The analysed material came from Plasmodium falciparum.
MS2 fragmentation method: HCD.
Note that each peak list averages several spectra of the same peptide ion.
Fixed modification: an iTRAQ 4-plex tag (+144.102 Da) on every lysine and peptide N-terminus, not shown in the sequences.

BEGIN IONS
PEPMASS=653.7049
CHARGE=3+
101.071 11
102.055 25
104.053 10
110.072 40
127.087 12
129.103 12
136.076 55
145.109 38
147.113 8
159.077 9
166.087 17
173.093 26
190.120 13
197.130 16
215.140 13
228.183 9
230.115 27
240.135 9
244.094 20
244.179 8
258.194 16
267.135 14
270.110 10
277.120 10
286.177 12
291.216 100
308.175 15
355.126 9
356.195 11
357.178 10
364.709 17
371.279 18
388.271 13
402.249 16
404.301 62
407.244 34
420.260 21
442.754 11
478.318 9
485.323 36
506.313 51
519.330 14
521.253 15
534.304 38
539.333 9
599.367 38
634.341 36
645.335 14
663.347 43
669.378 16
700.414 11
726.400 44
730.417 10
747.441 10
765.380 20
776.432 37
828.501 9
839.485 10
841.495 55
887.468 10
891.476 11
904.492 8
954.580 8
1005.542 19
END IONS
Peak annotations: 101.071 [imm Q] | 102.055 [imm E] | 145.109 [tag ion] | 258.194 [b1] | 291.216 [y1] | 357.178 [int(NEI)] | 371.279 [b2] | 402.249 [y2-18] | 420.260 [y2] | 485.323 [b3] | 534.304 [y3] | 599.367 [b4] | 645.335 [y4-18] | 663.347 [y4] | 776.432 [y5] | 841.495 [b6] | 887.468 [y6-17] | 904.492 [y6] | 954.580 [b7] | 1005.542 [y7]
Suggested sequence: IINNEIITQLENEK
Probability: 0.99
Mods: only the fixed ones
Calculated mass: 1958.0928 Da
Explained intensity: 41%
Order not shown by the fragments: E5-I6